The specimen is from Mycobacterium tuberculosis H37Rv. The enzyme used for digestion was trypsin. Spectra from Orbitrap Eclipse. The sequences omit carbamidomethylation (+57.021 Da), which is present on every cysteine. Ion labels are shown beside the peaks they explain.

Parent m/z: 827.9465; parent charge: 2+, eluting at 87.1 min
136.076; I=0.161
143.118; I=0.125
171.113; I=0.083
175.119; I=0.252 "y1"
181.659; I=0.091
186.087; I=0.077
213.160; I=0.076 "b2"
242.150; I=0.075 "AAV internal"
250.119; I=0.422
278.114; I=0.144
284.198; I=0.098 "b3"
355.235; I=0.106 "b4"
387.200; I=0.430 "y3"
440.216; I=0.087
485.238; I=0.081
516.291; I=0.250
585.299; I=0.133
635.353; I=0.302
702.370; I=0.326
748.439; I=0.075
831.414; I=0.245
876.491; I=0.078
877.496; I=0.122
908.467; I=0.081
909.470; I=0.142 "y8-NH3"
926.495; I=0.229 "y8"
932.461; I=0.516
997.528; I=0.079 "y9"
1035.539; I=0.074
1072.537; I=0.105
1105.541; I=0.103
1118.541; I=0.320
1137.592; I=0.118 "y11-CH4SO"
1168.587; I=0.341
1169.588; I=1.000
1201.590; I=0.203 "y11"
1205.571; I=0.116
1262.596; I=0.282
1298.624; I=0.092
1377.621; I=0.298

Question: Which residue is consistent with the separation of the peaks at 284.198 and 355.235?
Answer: The observed gap, 71.037, agrees with the residue mass of alanine (A), 71.037.

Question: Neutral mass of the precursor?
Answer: It comes to 1653.878 Da, via (m/z − 1.00728) × 2.

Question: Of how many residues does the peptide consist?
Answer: The peptide has 16 residues.

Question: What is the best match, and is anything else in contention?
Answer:
  VLAAVGM[Oxidation]APITLDPDR (confidence 99%)
Probably co-isolated: NYDGSWTEWGNAVR (2+, m/z 827.87): b2 = 278.114, y5 = 516.291, y6 = 702.370, y7 = 831.414, y8 = 932.461, y9 = 1118.541, y10 = 1205.571, y11 = 1262.596, y12 = 1377.621